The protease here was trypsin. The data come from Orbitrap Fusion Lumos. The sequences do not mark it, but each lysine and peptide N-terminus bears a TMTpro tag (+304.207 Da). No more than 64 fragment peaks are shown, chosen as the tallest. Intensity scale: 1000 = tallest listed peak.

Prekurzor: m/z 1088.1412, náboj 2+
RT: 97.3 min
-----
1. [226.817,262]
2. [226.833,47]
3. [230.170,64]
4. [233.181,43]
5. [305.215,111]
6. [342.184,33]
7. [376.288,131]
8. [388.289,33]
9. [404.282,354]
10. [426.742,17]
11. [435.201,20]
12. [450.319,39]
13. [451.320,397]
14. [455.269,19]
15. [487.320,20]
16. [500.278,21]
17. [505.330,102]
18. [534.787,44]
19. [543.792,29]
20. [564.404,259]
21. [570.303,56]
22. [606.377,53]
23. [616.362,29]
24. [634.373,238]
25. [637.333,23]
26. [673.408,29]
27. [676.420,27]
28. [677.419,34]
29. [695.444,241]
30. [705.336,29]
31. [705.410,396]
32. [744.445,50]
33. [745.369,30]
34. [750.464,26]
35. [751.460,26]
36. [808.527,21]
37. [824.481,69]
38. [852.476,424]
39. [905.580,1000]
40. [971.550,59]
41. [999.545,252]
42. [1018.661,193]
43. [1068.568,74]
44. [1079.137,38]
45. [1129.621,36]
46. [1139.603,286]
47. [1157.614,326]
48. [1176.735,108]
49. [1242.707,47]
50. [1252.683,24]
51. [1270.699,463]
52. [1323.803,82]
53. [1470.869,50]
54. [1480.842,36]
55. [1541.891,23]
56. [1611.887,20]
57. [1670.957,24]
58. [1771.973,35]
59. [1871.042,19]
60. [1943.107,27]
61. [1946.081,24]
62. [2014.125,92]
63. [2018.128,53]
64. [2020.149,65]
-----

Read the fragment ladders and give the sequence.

At charge 2+, a precursor m/z of 1088.1412 gives a neutral mass of 2174.268 Da.

The y series is read from the C-terminus and starts from water plus a proton (19.018):
y1 451.320: +432.302 = K(+304.21)
y2 564.404: +113.084 = L/I
y3 695.444: +131.040 = M
y4 808.527: +113.083 = L/I
y5 905.580: +97.053 = P
y6 1018.661: +113.081 = L/I
y8 1176.735: +158.074 = possibly A + S, or G + T (order not shown)
y9 1323.803: +147.068 = F
y10 1470.869: +147.066 = F
y12 1670.957: +200.088 = possibly A + E (order not shown)
Mass difference, last y ion to MH+: 504.32 = possibly L/I + S, or T + V, after taking off the terminal +304.21 (order not shown)

b series read N-terminus first; origin at a proton (1.007):
b1 404.282: +403.275 = V with the terminal +304.21
b2 505.330: +101.048 = T
b3 634.373: +129.043 = E
b4 705.410: +71.037 = A
b5 852.476: +147.066 = F
b6 999.545: +147.069 = F
b8 1157.614: +158.069 = possibly A + S, or G + T (order not shown)
b9 1270.699: +113.085 = L/I
b11 1480.842: +210.143 = possibly L/I + P (order not shown)
b12 1611.887: +131.045 = M
Remainder from the last b ion to MH+ minus water: 545.38 = possibly K(+304.21) + L/I (order not shown)

Putting the steps together: VTEAFF<gap 158.069>LPLMLK. This is not a full sequence. L is written for L/I.

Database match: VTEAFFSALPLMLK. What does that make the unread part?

The gap of 158.069 is SA, calculated 158.069.
Calculated mass 2174.267 Da; observed 2174.268 Da.

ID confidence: 99%
Marked peaks: 305.215 (intact tag), 342.184 (internal-PLM), 376.288 (a1), 404.282 (b1), 451.320 (y1), 455.269 (internal-LPLM), 487.320 (b2-H2O), 505.330 (b2), 564.404 (y2), 606.377 (a3), 616.362 (b3-H2O), 634.373 (b3), 677.419 (a4), 695.444 (y3), 705.410 (b4), 808.527 (y4), 824.481 (a5), 852.476 (b5), 905.580 (y5), 971.550 (a6), 999.545 (b6), 1018.661 (y6), 1068.568 (b7-H2O), 1079.137 (precursor-H2O²⁺), 1129.621 (a8), 1139.603 (b8-H2O), 1157.614 (b8), 1176.735 (y8), 1242.707 (a9), 1252.683 (b9-H2O), 1270.699 (b9), 1323.803 (y9), 1470.869 (y10), 1480.842 (b11), 1611.887 (b12), 1670.957 (y12)